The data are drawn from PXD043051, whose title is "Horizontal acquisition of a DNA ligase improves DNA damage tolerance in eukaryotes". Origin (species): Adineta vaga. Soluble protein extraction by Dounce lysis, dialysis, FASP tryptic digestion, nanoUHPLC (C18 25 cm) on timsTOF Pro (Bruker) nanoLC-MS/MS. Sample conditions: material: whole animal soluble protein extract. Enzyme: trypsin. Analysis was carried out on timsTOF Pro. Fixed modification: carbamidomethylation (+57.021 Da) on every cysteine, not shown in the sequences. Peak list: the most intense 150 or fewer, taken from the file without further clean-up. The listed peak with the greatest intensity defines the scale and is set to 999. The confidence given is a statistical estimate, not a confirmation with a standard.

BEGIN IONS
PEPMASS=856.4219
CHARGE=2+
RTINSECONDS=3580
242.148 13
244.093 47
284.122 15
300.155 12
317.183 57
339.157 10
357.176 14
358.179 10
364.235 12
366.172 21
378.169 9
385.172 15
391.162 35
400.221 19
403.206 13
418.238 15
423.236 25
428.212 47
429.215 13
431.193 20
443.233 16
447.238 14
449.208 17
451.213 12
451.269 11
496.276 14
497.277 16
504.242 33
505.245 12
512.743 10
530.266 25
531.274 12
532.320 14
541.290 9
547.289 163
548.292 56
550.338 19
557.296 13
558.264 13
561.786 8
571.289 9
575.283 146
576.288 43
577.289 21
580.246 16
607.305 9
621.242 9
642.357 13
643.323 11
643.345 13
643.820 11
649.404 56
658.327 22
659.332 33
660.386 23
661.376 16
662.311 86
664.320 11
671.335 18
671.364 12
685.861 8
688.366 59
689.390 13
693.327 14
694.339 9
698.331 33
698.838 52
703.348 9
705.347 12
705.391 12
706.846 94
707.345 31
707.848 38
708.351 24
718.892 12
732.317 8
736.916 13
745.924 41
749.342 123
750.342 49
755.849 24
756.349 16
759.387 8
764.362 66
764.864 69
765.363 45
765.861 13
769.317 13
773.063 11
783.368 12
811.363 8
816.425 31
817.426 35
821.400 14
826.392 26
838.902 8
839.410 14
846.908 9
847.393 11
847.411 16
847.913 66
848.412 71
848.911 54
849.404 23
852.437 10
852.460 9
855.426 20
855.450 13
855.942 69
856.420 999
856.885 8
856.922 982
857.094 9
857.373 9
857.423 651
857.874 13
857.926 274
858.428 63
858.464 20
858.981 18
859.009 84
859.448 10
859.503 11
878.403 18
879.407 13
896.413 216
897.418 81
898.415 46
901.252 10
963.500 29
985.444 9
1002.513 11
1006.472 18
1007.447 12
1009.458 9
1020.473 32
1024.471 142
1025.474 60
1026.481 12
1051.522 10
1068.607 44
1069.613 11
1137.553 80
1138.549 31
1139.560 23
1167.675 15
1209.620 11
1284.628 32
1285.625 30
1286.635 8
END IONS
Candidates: {"ALDQFLQFSDERDK": "confident, 99%"}
Modifications: none | Chemical formula: C75H114N20O26 | Precursor mass error: +4.6 ppm
Fragment matches: internal-LQ at 242.148, internal-DQ at 244.093, b3 at 300.155, internal-LDQ at 357.176, internal-DQF at 391.162, a4 at 400.221, y3 at 418.238, b4 at 428.212, b4 isotope at 429.215, y8^2 at 512.743, y4 at 547.289, y4 isotope at 548.292, b5 at 575.283, b5 isotope at 576.288, b5 2nd isotope at 577.289, y5 at 662.311, b6-NH3 at 671.335, b6 at 688.366, y11-NH3^2 at 698.331, y11-NH3^2 isotope at 698.838, y11^2 at 706.846, y11^2 isotope at 707.345, y11^2 2nd isotope at 707.848, y11^2 3rd isotope at 708.351, y6-NH3 at 732.317, y6 at 749.342, y6 isotope at 750.342, y12-NH3^2 at 755.849, y12-NH3^2 isotope at 756.349, y12^2 at 764.362, y12^2 isotope at 764.864, y12^2 2nd isotope at 765.363, y12^2 3rd isotope at 765.861, b13^2 at 783.368, b7 at 816.425, p-H2O^2 at 847.411, p-NH3^2 at 847.913, p-NH3^2 isotope at 848.412, p-NH3^2 2nd isotope at 848.911, p^2 at 856.420, p^2 isotope at 856.922, p^2 2nd isotope at 857.423, p^2 3rd isotope at 857.926, y7-H2O at 878.403, y7-H2O isotope at 879.407, y7 at 896.413, y7 isotope at 897.418, y7 2nd isotope at 898.415, b8 at 963.500, y8-H2O at 1006.472, y8-NH3 at 1007.447, y8 at 1024.471, y8 isotope at 1025.474, y8 2nd isotope at 1026.481, y9 at 1137.553, y9 isotope at 1138.549, y9 2nd isotope at 1139.560, y10 at 1284.628, y10 isotope at 1285.625, y10 2nd isotope at 1286.635